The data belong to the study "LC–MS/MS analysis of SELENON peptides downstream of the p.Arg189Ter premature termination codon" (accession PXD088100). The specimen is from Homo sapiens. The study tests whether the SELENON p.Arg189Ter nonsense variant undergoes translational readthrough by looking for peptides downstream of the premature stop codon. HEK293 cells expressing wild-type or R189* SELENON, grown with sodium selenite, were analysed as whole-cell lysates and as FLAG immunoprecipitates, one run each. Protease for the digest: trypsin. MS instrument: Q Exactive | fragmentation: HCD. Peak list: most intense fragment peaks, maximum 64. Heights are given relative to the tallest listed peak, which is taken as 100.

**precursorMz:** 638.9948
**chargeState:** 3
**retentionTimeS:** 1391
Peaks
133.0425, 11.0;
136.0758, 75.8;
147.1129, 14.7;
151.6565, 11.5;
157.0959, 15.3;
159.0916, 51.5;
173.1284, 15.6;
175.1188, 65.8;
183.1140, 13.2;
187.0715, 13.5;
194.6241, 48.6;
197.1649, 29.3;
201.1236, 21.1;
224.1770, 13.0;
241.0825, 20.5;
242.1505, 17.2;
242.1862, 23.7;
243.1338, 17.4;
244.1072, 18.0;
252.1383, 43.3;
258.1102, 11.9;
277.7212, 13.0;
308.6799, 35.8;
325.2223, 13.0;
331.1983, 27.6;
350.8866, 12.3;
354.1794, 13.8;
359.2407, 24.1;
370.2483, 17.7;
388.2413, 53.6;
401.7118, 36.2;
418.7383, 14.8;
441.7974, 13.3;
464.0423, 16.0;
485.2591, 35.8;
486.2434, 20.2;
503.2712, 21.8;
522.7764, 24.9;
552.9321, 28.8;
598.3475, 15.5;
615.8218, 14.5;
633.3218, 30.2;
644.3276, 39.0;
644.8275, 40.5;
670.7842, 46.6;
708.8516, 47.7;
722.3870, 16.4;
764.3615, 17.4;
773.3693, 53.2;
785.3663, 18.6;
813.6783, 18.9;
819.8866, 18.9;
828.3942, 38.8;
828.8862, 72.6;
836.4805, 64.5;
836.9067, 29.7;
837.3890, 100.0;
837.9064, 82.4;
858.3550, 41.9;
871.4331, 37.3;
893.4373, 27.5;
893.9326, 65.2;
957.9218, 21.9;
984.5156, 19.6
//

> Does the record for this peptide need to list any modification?
Affirmative: deamidation on N13.

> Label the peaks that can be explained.
y1 +R = 175.12 | y3 +GR = 388.24 | y3^2+ = 194.62 | y4 +N(deam) = 503.27 | y4^2+ = 252.14 | y5^2+ +L = 308.68 | y7^2+ +GE = 401.71 | y9^2+ +LE = 522.78 | y10^2+ +W = 615.82 | y11^2+ +G = 644.33 | y12^2+ +E = 708.85 | y13^2+ +E = 773.37 | y14^2+ +Q = 837.39 | y15^2+ +L = 893.93 | b2 +KL = 242.19 | b3 +Q = 370.25 | b7 = 871.43 | b8 +L = 984.52 | b13^2+ = 764.36 | y4-18 = 485.26 | y4-17 = 486.24 | y14-18^2+ = 828.39 | y14-17^2+ = 828.89 | b2-18 = 224.18 | precursor-17^3+ = 633.32 | int. EG = 187.07 | int. LQ = 242.15 | int. LE = 243.13 | int. GW = 244.11 | int. QE = 258.11 | immonium W = 159.09 | y11^2+ iso1 = 644.83

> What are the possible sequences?
KLQEEGWLEGELN(deam)GRR (prob. 99%)

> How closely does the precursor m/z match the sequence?
The calculated m/z is 638.9938, so the error is +1.6 ppm.

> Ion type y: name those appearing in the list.
y1, y3, y4, y5, y7, y9, y10, y11, y12, y13, y14 and y15.

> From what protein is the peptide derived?
CD2-associated protein (CD2AP, Q9Y5K6), residues 31 to 46.